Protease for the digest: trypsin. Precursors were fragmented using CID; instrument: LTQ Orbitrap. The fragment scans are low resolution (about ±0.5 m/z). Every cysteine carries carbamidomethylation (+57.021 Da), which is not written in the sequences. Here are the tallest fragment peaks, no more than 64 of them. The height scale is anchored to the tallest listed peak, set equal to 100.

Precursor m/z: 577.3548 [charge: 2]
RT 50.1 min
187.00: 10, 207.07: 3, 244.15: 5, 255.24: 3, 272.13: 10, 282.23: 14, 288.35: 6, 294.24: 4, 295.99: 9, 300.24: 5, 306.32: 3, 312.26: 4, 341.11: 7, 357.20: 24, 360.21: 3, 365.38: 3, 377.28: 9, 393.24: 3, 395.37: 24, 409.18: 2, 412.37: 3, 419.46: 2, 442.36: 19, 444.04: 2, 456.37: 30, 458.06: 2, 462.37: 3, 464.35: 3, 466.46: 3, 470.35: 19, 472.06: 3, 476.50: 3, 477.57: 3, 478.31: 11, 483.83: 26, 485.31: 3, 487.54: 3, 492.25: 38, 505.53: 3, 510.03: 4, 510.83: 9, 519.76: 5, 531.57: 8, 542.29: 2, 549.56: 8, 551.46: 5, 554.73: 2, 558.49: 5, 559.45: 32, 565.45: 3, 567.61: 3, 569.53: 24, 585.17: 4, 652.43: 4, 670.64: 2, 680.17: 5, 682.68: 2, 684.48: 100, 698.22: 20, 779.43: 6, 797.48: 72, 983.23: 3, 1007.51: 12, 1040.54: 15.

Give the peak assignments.
y4 (456.37), y5 +I (569.53), y6 +D (684.48), y7 +I (797.48), y8++ +W (492.25), y9 +G (1040.54), b3 +LGW (357.20), b4 +I (470.35), b5 +D (585.17), b6 +I (698.22), b9 +PVL (1007.51), y7-H2O (779.43), a4 (442.36)

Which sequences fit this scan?
- LGWIDIPVLK (prob. 99%)

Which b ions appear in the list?
b3, b4, b5, b6 and b9.

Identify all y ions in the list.
y4, y5, y6, y7, y8 and y9.

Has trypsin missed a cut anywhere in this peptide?
Count: 0.

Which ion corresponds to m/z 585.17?
m/z 585.17: b5, the first 5 residues (LGWID), charge 1+.